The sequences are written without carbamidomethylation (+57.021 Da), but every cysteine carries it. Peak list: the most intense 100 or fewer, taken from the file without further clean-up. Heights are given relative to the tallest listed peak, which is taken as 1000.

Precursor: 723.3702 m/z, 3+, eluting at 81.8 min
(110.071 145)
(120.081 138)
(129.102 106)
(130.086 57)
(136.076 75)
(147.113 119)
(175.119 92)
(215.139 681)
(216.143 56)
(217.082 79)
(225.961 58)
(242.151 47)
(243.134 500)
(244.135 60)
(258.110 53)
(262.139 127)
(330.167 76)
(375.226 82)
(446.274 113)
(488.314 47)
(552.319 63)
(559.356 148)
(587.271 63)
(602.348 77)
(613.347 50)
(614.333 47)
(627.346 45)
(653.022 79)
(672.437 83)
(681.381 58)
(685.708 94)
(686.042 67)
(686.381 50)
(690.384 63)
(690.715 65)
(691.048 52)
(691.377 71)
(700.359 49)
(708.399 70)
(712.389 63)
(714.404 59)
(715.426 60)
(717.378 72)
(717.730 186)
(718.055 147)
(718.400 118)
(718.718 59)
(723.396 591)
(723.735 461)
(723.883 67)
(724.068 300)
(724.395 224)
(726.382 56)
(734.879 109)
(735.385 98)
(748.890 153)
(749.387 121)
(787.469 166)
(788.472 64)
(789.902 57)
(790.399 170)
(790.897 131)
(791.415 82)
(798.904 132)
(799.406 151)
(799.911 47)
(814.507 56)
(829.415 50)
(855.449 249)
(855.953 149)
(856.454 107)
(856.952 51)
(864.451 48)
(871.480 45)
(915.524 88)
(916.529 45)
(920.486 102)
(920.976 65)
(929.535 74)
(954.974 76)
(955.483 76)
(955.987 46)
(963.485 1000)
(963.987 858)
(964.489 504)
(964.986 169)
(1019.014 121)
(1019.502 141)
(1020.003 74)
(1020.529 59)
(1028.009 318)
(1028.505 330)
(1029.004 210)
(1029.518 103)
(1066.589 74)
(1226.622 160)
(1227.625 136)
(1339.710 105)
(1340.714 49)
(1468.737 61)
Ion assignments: 147.113 -> y1 +K; 262.139 -> y2 +D; 375.226 -> y3 +L; 488.314 -> y4 +L; 602.348 -> y5 +N; 715.426 -> y6 +L; 814.507 -> y7 +V; 929.535 -> y8 +D; 1066.589 -> y9 +H; 1226.622 -> y10 +C; 1339.710 -> y11 +I; 1468.737 -> y12 +E; 734.879 -> y12 2+; 798.904 -> y13 2+ +Q; 855.449 -> y14 2+ +L; 963.485 -> y16 2+ +SE; 1028.009 -> y17 2+ +E; 243.134 -> b2 +IE; 330.167 -> b3 +S; 700.359 -> b6 +ELQ; 129.102 -> y1-H2O; 130.086 -> y1-NH3; 789.902 -> y13-H2O 2+; 790.399 -> y13-NH3 2+; 954.974 -> y16-NH3 2+; 1019.014 -> y17-H2O 2+; 1019.502 -> y17-NH3 2+; 215.139 -> a2; 717.378 -> precursor-H2O 3+; 217.082 -> int(ES); 242.151 -> int(LQ); 258.110 -> int(QE); 110.071 -> immonium H; 216.143 -> a2 isotope; 244.135 -> b2 isotope; 735.385 -> y12 2+ isotope; 790.897 -> y13-NH3 2+ isotope; 799.406 -> y13 2+ isotope; 799.911 -> y13 2+ 2nd isotope; 855.953 -> y14 2+ isotope; 856.454 -> y14 2+ 2nd isotope; 856.952 -> y14 2+ 3rd isotope; 955.483 -> y16-NH3 2+ isotope; 955.987 -> y16-NH3 2+ 2nd isotope; 963.987 -> y16 2+ isotope; 964.489 -> y16 2+ 2nd isotope; 964.986 -> y16 2+ 3rd isotope; 1020.003 -> y17-NH3 2+ isotope; 1028.505 -> y17 2+ isotope; 1029.004 -> y17 2+ 2nd isotope; 1227.625 -> y10 isotope; 1340.714 -> y11 isotope
Likeliest peptide: IESELQEICHDVLNLLDK
Match confidence: 0.99
Modifications: only the fixed ones
Molecular formula: C93H154N24O33S
Calculated monoisotopic mass: 2167.0831 Da
Error: +2.6 ppm
Share of listed intensity explained: 62%
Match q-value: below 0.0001
Neutral mass: 2167.089 Da
Stretches of unproven order: none

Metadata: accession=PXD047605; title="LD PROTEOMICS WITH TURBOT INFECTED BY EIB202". Taxonomy: Scophthalmus maximus. Liver homogenised in sucrose buffer, lipid droplets purified by ultracentrifugation and washing, proteins extracted; 4D label-free LC-MS/MS on Q Exactive HF. Recorded for this sample: material: liver lipid droplets; time: 48 hours post-injection; treatment: PBS injection (control). Proteins were subjected to digestion with trypsin. Spectra from Q Exactive HF, fragmentation method HCD.